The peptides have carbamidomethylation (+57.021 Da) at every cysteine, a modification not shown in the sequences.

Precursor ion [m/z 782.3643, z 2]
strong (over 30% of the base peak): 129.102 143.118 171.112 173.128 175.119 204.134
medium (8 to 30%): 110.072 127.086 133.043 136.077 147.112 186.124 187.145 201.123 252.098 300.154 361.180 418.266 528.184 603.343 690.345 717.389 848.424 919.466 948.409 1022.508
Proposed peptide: AVEACNAMNGQTLGK [very strong]
Molecular formula: C62H106N20O23S2
Monoisotopic mass: 1562.7181 Da
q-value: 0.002
Protein match: RRM domain-containing protein (DPMN_042834, A0A9D4HZ43)
Residues: 382-396
Protein's organism: Dreissena polymorpha
Observed mass: 1562.714 Da
Fragment ions:
129.102: y1-H2O
133.043: Imm-C(cam)
143.118: a2
147.112: y1
171.112: b2
186.124: y2-H2O
204.134: y2
300.154: b3
418.266: y4
603.343: y6
717.389: y7
848.424: y8
919.466: y9

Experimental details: Source species: Dreissena polymorpha. Digest: trypsin. Acquisition instrument: Q Exactive HF.